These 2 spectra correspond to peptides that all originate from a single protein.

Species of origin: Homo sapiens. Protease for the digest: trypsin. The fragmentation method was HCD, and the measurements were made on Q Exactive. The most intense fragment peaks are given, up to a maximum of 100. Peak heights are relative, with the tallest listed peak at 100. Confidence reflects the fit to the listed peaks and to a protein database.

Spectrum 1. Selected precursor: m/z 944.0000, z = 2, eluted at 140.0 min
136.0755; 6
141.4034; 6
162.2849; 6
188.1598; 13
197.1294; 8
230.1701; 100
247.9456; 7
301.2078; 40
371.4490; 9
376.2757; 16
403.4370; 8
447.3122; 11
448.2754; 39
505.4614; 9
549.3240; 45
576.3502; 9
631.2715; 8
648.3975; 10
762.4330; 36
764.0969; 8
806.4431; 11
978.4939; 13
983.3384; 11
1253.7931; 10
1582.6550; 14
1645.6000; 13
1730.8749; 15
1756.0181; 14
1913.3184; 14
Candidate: [TMT6plex]-AFTVNFGDTEEAK[TMT6plex], 99%
Peak annotations:
  230.1701 intact tag
  301.2078 b1+
  376.2757 y1+
  447.3122 y2+
  448.2754 b2+
  549.3240 b3+
  576.3502 y3+
  648.3975 b4+
  762.4330 b5+
  806.4431 y5+
  978.4939 y7+

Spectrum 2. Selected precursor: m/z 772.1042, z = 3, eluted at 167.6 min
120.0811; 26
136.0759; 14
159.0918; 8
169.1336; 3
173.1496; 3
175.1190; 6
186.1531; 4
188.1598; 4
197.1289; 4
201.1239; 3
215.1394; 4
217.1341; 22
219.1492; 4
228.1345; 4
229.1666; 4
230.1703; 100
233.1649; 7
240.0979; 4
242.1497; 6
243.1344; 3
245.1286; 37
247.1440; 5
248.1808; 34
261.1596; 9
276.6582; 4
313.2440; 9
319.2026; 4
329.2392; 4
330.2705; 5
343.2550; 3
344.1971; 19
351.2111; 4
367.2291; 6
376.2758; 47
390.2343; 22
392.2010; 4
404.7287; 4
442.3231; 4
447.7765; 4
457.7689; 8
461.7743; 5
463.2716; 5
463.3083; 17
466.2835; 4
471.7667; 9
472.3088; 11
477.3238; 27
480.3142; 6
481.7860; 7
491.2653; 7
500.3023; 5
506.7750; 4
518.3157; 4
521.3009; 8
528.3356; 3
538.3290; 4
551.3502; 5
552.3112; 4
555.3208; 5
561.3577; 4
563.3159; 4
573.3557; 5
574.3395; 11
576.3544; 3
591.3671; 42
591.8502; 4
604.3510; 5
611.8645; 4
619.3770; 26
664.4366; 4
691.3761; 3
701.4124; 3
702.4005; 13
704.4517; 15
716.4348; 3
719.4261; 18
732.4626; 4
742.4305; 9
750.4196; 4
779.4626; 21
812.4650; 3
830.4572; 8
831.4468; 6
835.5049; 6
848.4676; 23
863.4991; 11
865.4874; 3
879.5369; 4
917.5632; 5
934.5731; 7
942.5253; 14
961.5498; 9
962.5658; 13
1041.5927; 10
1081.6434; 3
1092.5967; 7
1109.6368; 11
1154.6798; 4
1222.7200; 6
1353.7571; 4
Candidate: FNK[TMT6plex]PFVFLMIEQNTK[TMT6plex], 99%
Peak annotations:
  120.0811 Imm-F
  230.1703 intact tag
  344.1971 internal-PFV
  351.2111 y4-H2O++
  376.2758 y1+
  392.2010 internal-FLM
  477.3238 y2+
  481.7860 b6++
  491.2653 internal-PFVF
  555.3208 b7++
  573.3557 y3-H2O+
  574.3395 y3-NH3+
  591.3671 y3+
  604.3510 internal-PFVFL
  611.8645 b8++
  619.3770 b3+
  701.4124 y4-H2O+
  702.4005 y4-NH3+
  716.4348 b4+
  719.4261 y4+
  830.4572 y5-H2O+
  831.4468 y5-NH3+
  835.5049 a5+
  848.4676 y5+
  863.4991 b5+
  934.5731 a6+
  961.5498 y6+
  962.5658 b6+
  1081.6434 a7+
  1092.5967 y7+
  1109.6368 b7+
  1222.7200 b8+
  1353.7571 b9+

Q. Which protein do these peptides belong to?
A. Alpha-1-antitrypsin (SERPINA1, P01009).

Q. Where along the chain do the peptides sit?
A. AFTVNFGDTEEAK (166-178), FNKPFVFLMIEQNTK (390-404).

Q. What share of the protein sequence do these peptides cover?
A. The peptides cover 28 of the 418 residues, i.e. 7%.